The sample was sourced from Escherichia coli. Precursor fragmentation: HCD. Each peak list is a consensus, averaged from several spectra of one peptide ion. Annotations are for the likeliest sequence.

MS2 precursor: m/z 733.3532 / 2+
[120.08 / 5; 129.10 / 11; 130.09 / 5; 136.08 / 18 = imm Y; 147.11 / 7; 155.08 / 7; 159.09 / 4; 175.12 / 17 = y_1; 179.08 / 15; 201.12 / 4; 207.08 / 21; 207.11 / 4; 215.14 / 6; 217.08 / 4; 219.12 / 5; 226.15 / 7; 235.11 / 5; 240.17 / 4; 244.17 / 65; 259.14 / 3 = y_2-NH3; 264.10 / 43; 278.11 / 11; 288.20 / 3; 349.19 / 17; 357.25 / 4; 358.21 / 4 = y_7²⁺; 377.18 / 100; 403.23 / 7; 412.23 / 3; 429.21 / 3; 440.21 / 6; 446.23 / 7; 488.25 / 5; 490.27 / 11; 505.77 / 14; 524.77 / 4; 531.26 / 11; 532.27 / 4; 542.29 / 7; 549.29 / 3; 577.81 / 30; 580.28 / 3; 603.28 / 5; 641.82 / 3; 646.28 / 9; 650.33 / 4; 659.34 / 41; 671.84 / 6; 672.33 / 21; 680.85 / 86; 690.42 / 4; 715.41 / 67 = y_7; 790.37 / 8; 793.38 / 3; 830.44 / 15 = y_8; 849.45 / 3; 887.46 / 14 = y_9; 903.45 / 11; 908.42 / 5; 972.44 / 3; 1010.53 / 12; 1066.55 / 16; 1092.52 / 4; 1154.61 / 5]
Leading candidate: (+100.02)-YAMIGDPTGALTR
Estimated probability: 0.90
Modified residues: succinylation on the N-terminus; Theoretical neutral mass: 1464.6919 Da; Intensity explained: 16%; Bond coverage: 4 of 12; Protein: Alkyl hydroperoxide reductase C (ahpC, P0AE08)